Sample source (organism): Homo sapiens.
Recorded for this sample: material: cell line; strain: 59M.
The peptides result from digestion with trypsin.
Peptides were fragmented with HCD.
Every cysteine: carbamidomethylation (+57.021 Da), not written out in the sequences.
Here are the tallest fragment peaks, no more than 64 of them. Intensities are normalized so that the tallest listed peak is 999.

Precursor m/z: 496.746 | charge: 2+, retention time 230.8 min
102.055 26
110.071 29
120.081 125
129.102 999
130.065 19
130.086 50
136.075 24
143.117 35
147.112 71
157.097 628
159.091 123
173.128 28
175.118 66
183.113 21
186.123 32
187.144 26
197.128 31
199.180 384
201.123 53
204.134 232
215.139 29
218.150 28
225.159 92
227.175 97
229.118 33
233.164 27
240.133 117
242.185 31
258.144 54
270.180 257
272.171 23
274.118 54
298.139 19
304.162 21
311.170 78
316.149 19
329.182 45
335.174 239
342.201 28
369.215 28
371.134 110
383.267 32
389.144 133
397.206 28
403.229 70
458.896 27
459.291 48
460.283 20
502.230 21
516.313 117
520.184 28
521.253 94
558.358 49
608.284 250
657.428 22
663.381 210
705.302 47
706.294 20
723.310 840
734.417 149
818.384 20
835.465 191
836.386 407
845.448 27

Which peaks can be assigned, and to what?
- 129.102: a_1
- 130.086: y_1-17
- 147.112: y_1
- 157.097: b_1
- 159.091: immonium W
- 186.123: y_2-18
- 201.123: ID-28 internal
- 204.134: y_2
- 229.118: ID internal
- 242.185: a_2
- 270.180: b_2
- 274.118: SW internal
- 298.139: IDS-18 internal
- 316.149: IDS internal
- 335.174: y_3
- 371.134: DSW-18 internal
- 389.144: DSW internal
- 502.230: IDSW internal
- 520.184: DSWM internal
- 521.253: y_4
- 608.284: y_5
- 705.302: y_6-18
- 723.310: y_6
- 818.384: y_7-18

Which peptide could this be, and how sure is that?
(+43.01)-LIDSWMGK - near certain

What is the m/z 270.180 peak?
At m/z 270.180: b_2, corresponding to the first 2 residues (LI), charge 1+.

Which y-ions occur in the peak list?
y1, y2, y3, y4, y5 and y6.

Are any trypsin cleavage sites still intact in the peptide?
Missed sites: 0.

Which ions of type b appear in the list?
b1 and b2.